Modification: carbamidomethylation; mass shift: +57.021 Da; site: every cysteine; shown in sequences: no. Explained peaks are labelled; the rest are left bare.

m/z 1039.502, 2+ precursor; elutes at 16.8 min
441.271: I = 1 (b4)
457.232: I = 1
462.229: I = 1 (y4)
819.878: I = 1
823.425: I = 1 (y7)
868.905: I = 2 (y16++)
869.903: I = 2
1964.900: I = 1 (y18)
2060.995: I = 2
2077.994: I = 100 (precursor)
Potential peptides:
1) ILDVETSTDGSHFTLEGTR (0.90)
Monoisotopic mass: 2076.9964 Da; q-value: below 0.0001; Protein match: UDP-N-acetylmuramate (Amuc_0681, B2UPY3); Residues whose order the peaks leave open: L2-D3, E5-H12, F13-L15, E16-R19

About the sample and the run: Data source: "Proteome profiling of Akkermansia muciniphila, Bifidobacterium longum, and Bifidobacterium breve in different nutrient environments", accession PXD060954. This one is from Akkermansia muciniphila ATCC BAA-835. Recorded for this sample: strain: ATCC BAA-835; treatment: monoculture; medium: BHI base medium; material: cell pellet; time: 24 h. Enzymatic digestion was performed using trypsin. The experiment used timsTOF Pro as its mass spectrometer.